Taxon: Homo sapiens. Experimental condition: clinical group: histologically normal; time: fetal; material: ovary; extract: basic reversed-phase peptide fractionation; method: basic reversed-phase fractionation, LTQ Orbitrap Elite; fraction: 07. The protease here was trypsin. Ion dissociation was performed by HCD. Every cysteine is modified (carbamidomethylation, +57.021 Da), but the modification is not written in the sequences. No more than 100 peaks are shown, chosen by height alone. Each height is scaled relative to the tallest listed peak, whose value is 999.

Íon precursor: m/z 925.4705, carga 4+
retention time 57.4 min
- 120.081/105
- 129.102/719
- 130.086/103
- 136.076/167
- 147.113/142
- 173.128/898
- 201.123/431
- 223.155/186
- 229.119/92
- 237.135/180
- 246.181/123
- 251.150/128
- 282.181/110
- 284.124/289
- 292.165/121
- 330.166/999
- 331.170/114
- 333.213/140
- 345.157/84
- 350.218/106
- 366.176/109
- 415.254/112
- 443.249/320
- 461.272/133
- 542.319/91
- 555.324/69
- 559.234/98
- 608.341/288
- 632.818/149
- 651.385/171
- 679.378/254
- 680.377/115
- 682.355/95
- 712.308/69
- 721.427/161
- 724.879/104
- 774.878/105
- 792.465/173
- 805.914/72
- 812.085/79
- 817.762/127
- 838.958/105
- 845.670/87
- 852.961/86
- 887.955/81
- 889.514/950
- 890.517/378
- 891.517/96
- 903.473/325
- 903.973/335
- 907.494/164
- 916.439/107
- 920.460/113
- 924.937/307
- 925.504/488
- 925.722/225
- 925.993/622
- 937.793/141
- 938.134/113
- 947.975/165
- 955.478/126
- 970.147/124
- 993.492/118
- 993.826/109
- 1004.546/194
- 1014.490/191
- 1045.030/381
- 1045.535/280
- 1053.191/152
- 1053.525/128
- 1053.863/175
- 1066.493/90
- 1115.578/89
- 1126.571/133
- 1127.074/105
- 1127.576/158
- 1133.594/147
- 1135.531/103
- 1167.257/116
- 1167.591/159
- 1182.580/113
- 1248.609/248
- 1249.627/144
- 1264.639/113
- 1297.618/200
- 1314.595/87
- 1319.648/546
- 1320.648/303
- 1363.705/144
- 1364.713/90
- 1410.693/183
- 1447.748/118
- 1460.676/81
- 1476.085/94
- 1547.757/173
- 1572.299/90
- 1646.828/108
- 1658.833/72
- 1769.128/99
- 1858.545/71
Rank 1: TVEIVHIDIADRSQVEPADYKADEDPALFQSVK
P(correct): 99%
Theoretical neutral mass: 3697.8475 Da
Precursor mass error: +1.4 ppm
Explained intensity: 68%
Cleavages seen: 22 of 32
Protein match: Phosphatidylinositol transfer protein beta isoform (PITPNB, P48739)
Residues: 135-167
Peak annotations: 147.113 (y1), 246.181 (y2), 333.213 (y3), 461.272 (y4), 608.341 (y5), 721.427 (y6), 889.514 (y8), 1004.546 (y9), 1133.594 (y10), 1248.609 (y11), 1319.648 (y12), 1447.748 (y13), 805.914 (y14^2+), 1053.191 (y28^3+), 201.123 (b2), 330.166 (b3), 443.249 (b4), 542.319 (b5), 679.378 (b6), 792.465 (b7), 907.494 (b8), 838.958 (b15^2+), 903.473 (b16^2+), 1045.030 (b19^2+), 1126.571 (b20^2+), 817.762 (b22^3+), 993.492 (b27^3+), 129.102 (y1-18), 130.086 (y1-17), 1115.578 (y10-18), 173.128 (a2), 415.254 (a4), 651.385 (a6), 223.155 (internal-HI-28), 229.119 (internal-VE), 237.135 (internal-VH), 251.150 (internal-HI), 282.181 (internal-PAL), 284.124 (internal-PAD), 292.165 (internal-YK), 350.218 (internal-IVH), 366.176 (internal-HID), 120.081 (immonium F), 136.076 (immonium Y), 331.170 (b3 isotope), 680.377 (b6 isotope), 890.517 (y8 isotope), 891.517 (y8 2nd isotope), 903.973 (b16^2+ isotope), 993.826 (b27^3+ isotope), 1045.535 (b19^2+ isotope), 1053.525 (y28^3+ isotope), 1053.863 (y28^3+ 2nd isotope), 1127.074 (b20^2+ isotope), 1127.576 (b20^2+ 2nd isotope), 1320.648 (y12 isotope)